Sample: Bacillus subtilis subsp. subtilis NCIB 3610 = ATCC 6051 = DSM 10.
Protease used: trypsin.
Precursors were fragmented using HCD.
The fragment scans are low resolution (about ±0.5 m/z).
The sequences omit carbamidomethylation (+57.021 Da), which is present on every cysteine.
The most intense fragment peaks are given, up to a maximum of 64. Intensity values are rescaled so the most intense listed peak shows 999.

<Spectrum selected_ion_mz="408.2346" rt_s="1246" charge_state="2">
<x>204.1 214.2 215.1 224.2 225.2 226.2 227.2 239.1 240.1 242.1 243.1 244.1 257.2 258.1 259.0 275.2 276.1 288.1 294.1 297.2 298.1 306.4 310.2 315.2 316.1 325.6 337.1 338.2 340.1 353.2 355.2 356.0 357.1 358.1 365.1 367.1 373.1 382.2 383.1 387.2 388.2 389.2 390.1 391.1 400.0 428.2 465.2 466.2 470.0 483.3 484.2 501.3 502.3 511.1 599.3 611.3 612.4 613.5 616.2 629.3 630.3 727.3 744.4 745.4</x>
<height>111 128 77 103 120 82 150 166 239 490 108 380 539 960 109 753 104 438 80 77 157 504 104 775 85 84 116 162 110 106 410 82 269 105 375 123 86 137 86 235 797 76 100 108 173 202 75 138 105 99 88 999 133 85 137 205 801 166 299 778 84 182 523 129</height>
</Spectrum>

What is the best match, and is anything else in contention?
1) ADQLIQK: confident, 99%

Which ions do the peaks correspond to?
[(275.2, "y2"), (388.2, "y3"), (501.3, "y4"), (629.3, "y5"), (744.4, "y6"), (428.2, "b4"), (257.2, "y2-H2O"), (297.2, "b3-H2O"), (298.1, "b3-NH3"), (315.2, "b3 or y5^2+"), (389.2, "y3 isotope"), (502.3, "y4 isotope"), (630.3, "y5 isotope"), (745.4, "y6 isotope")]

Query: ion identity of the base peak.
mz=501.3; ion=y4; description=the last 4 residues (LIQK), charge 1+

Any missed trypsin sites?
Missed sites: 0.